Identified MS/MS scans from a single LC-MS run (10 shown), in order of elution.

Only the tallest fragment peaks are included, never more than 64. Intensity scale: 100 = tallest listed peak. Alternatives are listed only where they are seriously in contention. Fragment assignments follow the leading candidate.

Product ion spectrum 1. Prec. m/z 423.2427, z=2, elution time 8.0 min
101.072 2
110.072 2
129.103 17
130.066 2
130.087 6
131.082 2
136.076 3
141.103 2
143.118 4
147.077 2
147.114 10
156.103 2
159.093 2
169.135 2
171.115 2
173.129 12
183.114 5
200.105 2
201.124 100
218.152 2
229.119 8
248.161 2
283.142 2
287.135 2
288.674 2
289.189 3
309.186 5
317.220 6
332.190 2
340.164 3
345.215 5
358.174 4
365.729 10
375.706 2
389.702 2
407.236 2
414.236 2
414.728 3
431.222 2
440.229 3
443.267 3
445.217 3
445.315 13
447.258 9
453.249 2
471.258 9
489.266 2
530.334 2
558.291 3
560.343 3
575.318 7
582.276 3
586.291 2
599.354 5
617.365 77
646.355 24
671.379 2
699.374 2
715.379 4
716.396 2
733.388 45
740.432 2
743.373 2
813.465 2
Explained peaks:
147.114 y1 +K
317.220 y3 +GL
445.315 y4 +K
560.343 y5 +D
617.365 y6 +G
309.186 y6(2+)
365.729 y7(2+) +I
229.119 b2 +DI
586.291 b6
699.374 b7 +L
129.103 y1-18
130.087 y1-17
599.354 y6-18
201.124 a2
558.291 a6
671.379 a7
414.236 parent-18(2+)
414.728 parent-17(2+)
143.118 internal IG-28
171.115 internal IG
358.174 internal GDKG
Best match: DIGDKGLK [almost certain, 99%]
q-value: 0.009 | Protein match: Phosphoribosylamine--glycine ligase (purD, A0A4V0YQQ2) | Residues whose order the peaks leave open: none
Likely interfering peptide: SSGGRHPVTPWGKPTK (4+, m/z 423.73): y2 248.161, y3 345.215, b5 445.217, y5 530.334, b6 582.276, y7 813.465

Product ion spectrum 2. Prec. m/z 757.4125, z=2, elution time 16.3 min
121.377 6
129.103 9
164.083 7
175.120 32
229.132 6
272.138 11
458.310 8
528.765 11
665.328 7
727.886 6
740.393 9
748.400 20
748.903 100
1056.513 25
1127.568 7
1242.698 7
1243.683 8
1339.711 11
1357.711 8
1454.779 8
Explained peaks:
175.120 y1 +R
458.310 y4 +VLA
1242.698 y11
1357.711 y12 +D
272.138 b2 +RD
1056.513 b9
528.765 b9(2+)
1339.711 b12 +VLA
229.132 y2-17
748.400 parent-18(2+)
748.903 parent-17(2+)
Best match: RDNLVSQNEVLAR [highly likely, 90%]
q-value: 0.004 | Protein match: Efflux transporter periplasmic adaptor subunit (C3Y92_12565, A0A4P6HLE2) | Residues whose order the peaks leave open: N3-E9, V10-A12

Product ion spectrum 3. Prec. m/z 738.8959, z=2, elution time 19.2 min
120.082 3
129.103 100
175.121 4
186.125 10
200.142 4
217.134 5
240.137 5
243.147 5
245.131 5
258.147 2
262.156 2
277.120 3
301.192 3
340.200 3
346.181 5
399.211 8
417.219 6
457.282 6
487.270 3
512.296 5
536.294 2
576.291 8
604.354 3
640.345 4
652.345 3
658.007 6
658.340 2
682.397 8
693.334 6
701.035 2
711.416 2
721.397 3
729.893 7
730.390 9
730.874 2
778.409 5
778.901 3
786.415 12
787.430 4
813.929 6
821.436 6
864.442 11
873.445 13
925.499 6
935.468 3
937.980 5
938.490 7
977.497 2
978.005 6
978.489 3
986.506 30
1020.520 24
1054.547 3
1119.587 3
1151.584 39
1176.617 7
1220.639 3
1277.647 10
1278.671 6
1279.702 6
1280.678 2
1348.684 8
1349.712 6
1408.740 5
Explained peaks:
175.121 y1 +R
786.415 y7
873.445 y8 +S
1020.520 y9 +F
1119.587 y10 +V
1176.617 y11 +G
1277.647 y12 +T
1348.684 y13 +A
200.142 b2 +KA
301.192 b3 +T
457.282 b5 +GV
604.354 b6 +F
340.200 b4-18
729.893 parent-18(2+)
730.390 parent-17(2+)
240.137 internal TGV-18
258.147 internal TGV
120.082 imm F
Best match: KATGVFSPENTLGR [almost certain, 99%]
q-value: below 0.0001 | Protein match: Transketolase (tkt, A0A4P6HQN8) | Residues whose order the peaks leave open: P8-G13
Likely interfering peptide: GGKPFTAFEKPENEGLIHSR (3+, m/z 738.72): b3 243.147, y2 262.156, y3 399.211, b5 487.270, y4 512.296, y8 925.499, b9 935.468, y12 1408.740

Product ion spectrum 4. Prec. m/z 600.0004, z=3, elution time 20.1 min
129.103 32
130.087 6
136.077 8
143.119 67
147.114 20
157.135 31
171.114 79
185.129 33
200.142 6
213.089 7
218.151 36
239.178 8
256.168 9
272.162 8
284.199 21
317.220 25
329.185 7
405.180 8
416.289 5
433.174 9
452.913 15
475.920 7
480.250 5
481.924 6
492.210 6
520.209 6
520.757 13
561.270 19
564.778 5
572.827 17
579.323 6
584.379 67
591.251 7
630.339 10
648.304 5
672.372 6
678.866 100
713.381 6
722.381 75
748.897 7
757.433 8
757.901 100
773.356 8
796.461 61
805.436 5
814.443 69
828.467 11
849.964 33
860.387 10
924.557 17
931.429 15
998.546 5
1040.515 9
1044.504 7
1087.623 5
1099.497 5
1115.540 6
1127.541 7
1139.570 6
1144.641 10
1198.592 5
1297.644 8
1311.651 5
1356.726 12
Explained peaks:
147.114 y1 +K
218.151 y2 +A
317.220 y3 +V
416.289 y4 +V
584.379 y6 +PA
796.461 y8 +PD
924.557 y9 +K
1087.623 y10 +Y
1144.641 y11 +G
572.827 y11(2+)
630.339 y12(2+) +D
1356.726 y13 +P
678.866 y13(2+)
722.381 y14(2+) +S
757.901 y15(2+) +A
814.443 y16(2+) +I
849.964 y17(2+) +A
171.114 b2 +VA
284.199 b3 +I
129.103 y1-18
130.087 y1-17
200.142 y2-18
713.381 y14-18(2+)
748.897 y15-18(2+)
805.436 y16-18(2+)
143.119 a2
157.135 internal AI-28
185.129 internal AI
213.089 internal PD
256.168 internal AIA
272.162 internal IAS
433.174 internal PDGY
480.250 internal PDPAV
561.270 internal PDGYK
136.077 imm Y
Best match: VAIASPDGYKPDPAVVAK [almost certain, 99%]
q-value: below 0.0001 | Protein match: Ornithine carbamoyltransferase (argF, A0A4P6HMU3) | Residues whose order the peaks leave open: P11-D12, P13-A14

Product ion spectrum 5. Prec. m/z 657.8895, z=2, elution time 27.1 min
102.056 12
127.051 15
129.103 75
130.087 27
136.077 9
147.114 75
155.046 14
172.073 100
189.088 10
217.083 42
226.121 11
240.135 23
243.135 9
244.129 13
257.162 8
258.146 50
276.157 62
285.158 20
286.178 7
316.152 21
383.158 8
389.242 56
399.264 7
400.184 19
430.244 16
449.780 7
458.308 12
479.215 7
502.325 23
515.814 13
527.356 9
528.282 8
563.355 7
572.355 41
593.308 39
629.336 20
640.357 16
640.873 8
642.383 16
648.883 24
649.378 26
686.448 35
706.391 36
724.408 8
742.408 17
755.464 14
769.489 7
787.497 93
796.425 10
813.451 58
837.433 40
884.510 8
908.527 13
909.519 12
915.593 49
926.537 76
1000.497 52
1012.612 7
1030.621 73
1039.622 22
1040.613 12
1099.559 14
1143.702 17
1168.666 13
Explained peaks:
147.114 y1 +K
276.157 y2 +E
389.242 y3 +L
502.325 y4 +I
686.448 y6 +LA
787.497 y7 +T
915.593 y8 +K
1030.621 y9 +D
515.814 y9(2+)
1143.702 y10 +L
572.355 y10(2+)
172.073 b2 +GN
285.158 b3 +L
400.184 b4 +D
528.282 b5 +K
742.408 b7 +TL
813.451 b8 +A
926.537 b9 +I
1039.622 b10 +L
1168.666 b11 +E
129.103 y1-18
130.087 y1-17
258.146 y2-18
769.489 y7-18
1012.612 y9-18
563.355 y10-18(2+)
155.046 b2-17
383.158 b4-17
724.408 b7-18
796.425 b8-17
908.527 b9-18
257.162 a3
648.883 parent-18(2+)
649.378 parent-17(2+)
243.135 internal LE
244.129 internal DK
286.178 internal TLA
399.264 internal TLAI
102.056 imm E
Best match: GNLDKTLAILEK [almost certain, 99%]
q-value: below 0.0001 | Protein match: Aspartokinase (C3Y92_08160, A0A4P6HKY7) | Residues whose order the peaks leave open: G1-N2
Likely interfering peptide: SEVYMLYSPAR (2+, m/z 658.32): b2 217.083, b3 316.152, y4 430.244, b4 479.215, y5 593.308, y6 706.391, y7 837.433, y8 1000.497, y9 1099.559

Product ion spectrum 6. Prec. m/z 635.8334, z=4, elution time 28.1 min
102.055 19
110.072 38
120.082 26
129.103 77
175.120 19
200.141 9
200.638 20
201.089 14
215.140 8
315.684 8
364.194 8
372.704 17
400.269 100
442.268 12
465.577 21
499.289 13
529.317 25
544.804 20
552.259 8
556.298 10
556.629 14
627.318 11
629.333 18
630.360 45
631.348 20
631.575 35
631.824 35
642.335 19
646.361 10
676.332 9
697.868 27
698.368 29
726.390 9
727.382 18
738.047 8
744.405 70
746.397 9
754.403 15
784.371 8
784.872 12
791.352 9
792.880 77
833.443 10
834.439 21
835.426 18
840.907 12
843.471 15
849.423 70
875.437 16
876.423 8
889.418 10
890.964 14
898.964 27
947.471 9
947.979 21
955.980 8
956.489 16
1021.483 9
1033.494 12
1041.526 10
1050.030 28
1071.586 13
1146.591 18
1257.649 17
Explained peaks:
175.120 y1 +R
400.269 y3 +PK
200.638 y3(2+)
529.317 y4 +E
630.360 y5 +T
315.684 y5(2+)
744.405 y6 +N
372.704 y6(2+)
843.471 y7 +V
1071.586 y9 +DL
1257.649 y10 +W
629.333 y10(2+)
697.868 y11(2+) +H
465.577 y11(3+)
754.403 y12(2+) +L
833.443 y14(2+) +SA
890.964 y15(2+) +D
947.979 y16(2+) +N
1050.030 y18(2+) +GF
738.047 y19(3+) +L
200.141 b2 +KA
442.268 b4 +EL
499.289 b5 +G
646.361 b6 +F
875.437 b8 +ND
1033.494 b10 +SA
1146.591 b11 +L
642.335 b12(2+) +H
792.880 b14(2+) +WD
849.423 b15(2+) +L
898.964 b16(2+) +V
955.980 b17(2+) +N
726.390 y6-18
727.382 y6-17
364.194 y6-17(2+)
1041.526 y18-17(2+)
784.371 b14-17(2+)
840.907 b15-17(2+)
947.471 b17-17(2+)
631.575 parent-17(4+)
201.089 internal AE
552.259 internal LHWD
102.055 imm E
110.072 imm H
120.082 imm F
631.824 parent-17(4+) iso1
698.368 y11(2+) iso1
784.872 b14-17(2+) iso1
956.489 b17(2+) iso1
Best match: KAELGFNDSALHWDLVNTEPKR [almost certain, 99%]
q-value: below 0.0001 | Protein match: Aminopeptidase (C3Y92_09925, A0A4P6HLP9) | Residues whose order the peaks leave open: K1-A2, S9-A10, P20-K21

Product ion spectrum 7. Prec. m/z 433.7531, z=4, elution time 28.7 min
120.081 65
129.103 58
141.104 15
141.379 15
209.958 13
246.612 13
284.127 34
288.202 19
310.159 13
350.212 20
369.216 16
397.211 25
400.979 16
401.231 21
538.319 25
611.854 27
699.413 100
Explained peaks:
288.202 y2 +LR
699.413 y6
350.212 y6(2+)
538.319 y9(2+) +TFK
611.854 y10(2+) +F
397.211 b4
369.216 a4
284.127 internal PAD
120.081 imm F
Best match: LPADLFTFKPGKELR [highly likely, 90%]
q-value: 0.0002 | Protein match: DUF2092 domain-containing protein (C3Y92_06470, A0A4V0YQN3) | Residues whose order the peaks leave open: L1-D4, T7-K9, P10-E13, L14-R15

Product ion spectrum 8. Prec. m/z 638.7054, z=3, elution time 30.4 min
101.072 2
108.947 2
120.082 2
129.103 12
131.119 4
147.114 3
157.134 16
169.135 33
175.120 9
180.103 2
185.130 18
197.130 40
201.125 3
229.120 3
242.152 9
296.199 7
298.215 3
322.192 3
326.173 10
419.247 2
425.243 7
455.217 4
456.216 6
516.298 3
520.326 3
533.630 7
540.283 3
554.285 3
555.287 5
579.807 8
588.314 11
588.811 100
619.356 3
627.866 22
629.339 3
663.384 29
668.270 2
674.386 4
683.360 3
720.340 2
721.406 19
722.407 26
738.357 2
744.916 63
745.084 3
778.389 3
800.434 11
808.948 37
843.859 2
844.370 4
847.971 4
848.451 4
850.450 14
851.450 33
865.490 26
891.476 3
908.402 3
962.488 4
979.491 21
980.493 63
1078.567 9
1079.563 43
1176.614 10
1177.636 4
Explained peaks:
175.120 y1 +R
674.386 y6
627.866 y11(2+)
663.384 y12(2+) +A
744.916 y13(2+) +Y
808.948 y14(2+) +Q
865.490 y15(2+) +L
185.130 b2 +AL
298.215 b3 +L
619.356 y11-17(2+)
800.434 y14-17(2+)
157.134 a2
101.072 imm Q
Best match: ALLQYAPIRVDSAIVER [highly likely, 90%]
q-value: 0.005 | Protein match: Alcohol dehydrogenase (C3Y92_16320, A0A4V0YR64) | Residues whose order the peaks leave open: A1-L2, P7-D11, S12-E16
Likely interfering peptide: SDHDAAALDKLDFPPFR (3+, m/z 638.99): y2 322.192, y4 516.298, b7 668.270, y6 778.389, y7 891.476

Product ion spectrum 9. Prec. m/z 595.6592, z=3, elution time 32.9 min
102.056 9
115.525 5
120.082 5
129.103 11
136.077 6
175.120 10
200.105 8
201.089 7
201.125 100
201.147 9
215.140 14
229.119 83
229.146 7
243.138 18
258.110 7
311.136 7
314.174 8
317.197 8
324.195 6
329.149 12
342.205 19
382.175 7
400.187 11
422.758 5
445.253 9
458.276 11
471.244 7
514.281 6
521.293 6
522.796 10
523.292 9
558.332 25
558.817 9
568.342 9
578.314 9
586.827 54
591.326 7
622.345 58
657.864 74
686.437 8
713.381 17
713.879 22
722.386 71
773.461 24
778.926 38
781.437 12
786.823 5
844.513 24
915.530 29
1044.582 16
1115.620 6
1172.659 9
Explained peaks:
175.120 y1 +R
317.197 y3 +AA
445.253 y4 +Q
558.332 y5 +L
686.437 y6 +K
773.461 y7 +S
844.513 y8 +A
422.758 y8(2+)
915.530 y9 +A
458.276 y9(2+)
1044.582 y10 +E
522.796 y10(2+)
1115.620 y11 +A
1172.659 y12 +G
586.827 y12(2+)
622.345 y13(2+) +A
657.864 y14(2+) +A
722.386 y15(2+) +E
778.926 y16(2+) +L
229.119 b2 +DL
342.205 b3 +L
471.244 b4 +E
514.281 y10-17(2+)
578.314 y12-17(2+)
713.381 y15-18(2+)
713.879 y15-17(2+)
324.195 b3-18
201.125 a2
200.105 internal QA
201.089 internal EA
215.140 internal LE-28
243.138 internal LE
258.110 internal GAE
314.174 internal LEA
329.149 internal EAAG
102.056 imm E
Best match: DLLEAAGAEAASKLQAAR [almost certain, 99%]
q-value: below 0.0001 | Protein match: ATP synthase subunit b (atpF, A0A4P6HQP9) | Residues whose order the peaks leave open: D1-L2

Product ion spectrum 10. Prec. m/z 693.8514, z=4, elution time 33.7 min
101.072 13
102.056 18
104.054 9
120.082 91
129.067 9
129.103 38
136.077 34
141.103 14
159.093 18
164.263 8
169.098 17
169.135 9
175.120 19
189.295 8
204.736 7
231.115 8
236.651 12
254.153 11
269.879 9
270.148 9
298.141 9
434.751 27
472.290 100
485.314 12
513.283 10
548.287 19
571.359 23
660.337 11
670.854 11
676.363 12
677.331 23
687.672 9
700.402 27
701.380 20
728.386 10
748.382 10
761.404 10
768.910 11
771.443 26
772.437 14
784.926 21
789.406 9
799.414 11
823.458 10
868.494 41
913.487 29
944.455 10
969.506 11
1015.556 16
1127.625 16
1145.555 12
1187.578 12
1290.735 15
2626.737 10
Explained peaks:
175.120 y1 +R
472.290 y4 +PSI
236.651 y4(2+)
571.359 y5 +V
700.402 y6 +E
771.443 y7 +A
868.494 y8 +P
434.751 y8(2+)
1015.556 y9 +F
784.926 y14(2+)
913.487 y17(2+) +GEA
799.414 y22(3+)
129.067 b2 +GA
101.072 a2
141.103 internal PA-28
169.098 internal PA
270.148 internal PAT
298.141 internal EAP
102.056 imm E
120.082 imm F
159.093 imm W
Best match: GAFTDPATWGEAPQKAEFPAEVPSIR [highly likely, 90%]
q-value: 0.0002 | Protein match: Aconitate hydratase A (C3Y92_03145, A0A4P6HY93) | Residues whose order the peaks leave open: G1-A2, F3-T4, D5-W9, G10-A12, P13-E17, P23-I25

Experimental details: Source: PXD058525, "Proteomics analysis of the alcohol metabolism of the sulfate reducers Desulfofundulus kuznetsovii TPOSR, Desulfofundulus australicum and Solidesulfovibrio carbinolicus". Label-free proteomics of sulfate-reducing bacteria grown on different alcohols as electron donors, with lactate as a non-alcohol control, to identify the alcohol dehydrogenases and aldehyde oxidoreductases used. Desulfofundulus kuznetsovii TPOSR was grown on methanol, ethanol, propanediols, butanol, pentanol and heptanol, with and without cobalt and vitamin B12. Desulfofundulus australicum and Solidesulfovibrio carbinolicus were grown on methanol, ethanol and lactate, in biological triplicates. Recorded for this sample: material: cells; genotype: wild type; treatment: electron donor: ethanol; dose: 20 mM; medium: sulfate basal medium with cobalt and vitamin B12; time: mid-exponential phase. The proteins had been digested by trypsin. For these measurements the instrument was Orbitrap Exploris 480 and fragmentation was done by HCD.